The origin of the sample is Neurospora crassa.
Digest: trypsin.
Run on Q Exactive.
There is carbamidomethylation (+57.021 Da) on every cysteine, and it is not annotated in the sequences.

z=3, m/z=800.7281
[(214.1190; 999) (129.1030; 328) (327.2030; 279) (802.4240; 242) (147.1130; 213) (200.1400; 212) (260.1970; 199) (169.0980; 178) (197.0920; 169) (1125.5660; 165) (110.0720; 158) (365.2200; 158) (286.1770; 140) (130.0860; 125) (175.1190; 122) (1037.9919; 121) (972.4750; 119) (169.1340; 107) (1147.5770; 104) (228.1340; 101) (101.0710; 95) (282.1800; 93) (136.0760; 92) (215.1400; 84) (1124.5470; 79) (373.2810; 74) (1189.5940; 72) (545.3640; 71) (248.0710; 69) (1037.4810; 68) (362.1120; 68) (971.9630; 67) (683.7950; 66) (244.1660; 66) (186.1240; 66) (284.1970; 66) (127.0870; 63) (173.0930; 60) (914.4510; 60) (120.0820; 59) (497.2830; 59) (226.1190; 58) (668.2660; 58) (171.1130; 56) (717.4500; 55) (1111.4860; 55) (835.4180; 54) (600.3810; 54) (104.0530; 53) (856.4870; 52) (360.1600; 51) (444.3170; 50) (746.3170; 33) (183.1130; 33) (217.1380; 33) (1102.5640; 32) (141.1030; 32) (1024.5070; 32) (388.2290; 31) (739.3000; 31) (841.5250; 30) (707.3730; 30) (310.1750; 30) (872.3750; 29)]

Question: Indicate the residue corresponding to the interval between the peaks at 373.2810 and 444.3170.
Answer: Measured gap 71.0360 versus residue mass 71.0371: a match to alanine (A).

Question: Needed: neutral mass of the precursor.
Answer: From (m/z − 1.00728) × 3 we get 2399.162 Da.

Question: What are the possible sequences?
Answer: VNLMDASGAEHKAEDDTATAILK (confidence 99%)

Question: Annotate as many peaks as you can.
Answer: 214.1190 b2, 129.1030 y1-H2O, 327.2030 b3, 147.1130 y1, 200.1400 internal-KA, 260.1970 y2, 197.0920 b2-NH3, 110.0720 Imm-H, 286.1770 internal-TAI, 130.0860 y1-NH3, 1147.5770 y11, 228.1340 internal-NL, 373.2810 y3, 545.3640 y5, 1037.4810 y20++, 971.9630 y19++, 186.1240 a2, 173.0930 internal-TA, 914.4510 y18++, 717.4500 y7, 835.4180 y16++, 104.0530 Imm-M, 360.1600 internal-LMD, 444.3170 y4, 310.1750 b3-NH3

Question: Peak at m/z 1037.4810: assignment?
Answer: What appears at m/z 1037.4810 is y20++, namely the last 20 residues (MDASGAEHKAEDDTATAILK), charge 2+.